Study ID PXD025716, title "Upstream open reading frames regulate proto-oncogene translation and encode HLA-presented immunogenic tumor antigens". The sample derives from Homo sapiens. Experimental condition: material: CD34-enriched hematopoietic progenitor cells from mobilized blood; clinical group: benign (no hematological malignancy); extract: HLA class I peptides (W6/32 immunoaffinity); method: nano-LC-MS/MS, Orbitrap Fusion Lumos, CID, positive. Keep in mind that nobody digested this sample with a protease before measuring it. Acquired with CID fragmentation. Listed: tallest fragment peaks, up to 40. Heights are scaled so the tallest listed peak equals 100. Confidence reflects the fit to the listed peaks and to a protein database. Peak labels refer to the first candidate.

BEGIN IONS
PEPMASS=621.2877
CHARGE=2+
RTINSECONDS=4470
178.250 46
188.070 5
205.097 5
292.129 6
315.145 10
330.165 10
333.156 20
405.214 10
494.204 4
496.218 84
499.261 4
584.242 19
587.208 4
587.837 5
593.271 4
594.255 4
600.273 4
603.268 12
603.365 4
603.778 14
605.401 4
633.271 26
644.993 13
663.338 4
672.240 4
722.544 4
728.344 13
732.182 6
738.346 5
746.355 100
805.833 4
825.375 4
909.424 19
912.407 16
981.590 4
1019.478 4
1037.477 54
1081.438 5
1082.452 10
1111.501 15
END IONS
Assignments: b7 = 746.355 | y3 = 496.218 | b9 = 1037.477 | b6 = 633.271 | y2 = 333.156 | b8 = 909.424 | y7 = 912.407 | b7-H2O = 728.344 | y2-H2O = 315.145 | int. IYQ = 405.214 | b3 = 330.165 | int. YQ = 292.129 | y5 = 738.346 | y1 = 205.097 | y6 = 825.375
Putative peptide: TEVSSEIYQW (prob. 0.99)
Chemical formula: C56H80N12O20 | Explained intensity: 65% | Backbone bonds with an ion: 7 of 9 | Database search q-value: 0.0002 | Neutral mass: 1240.561 Da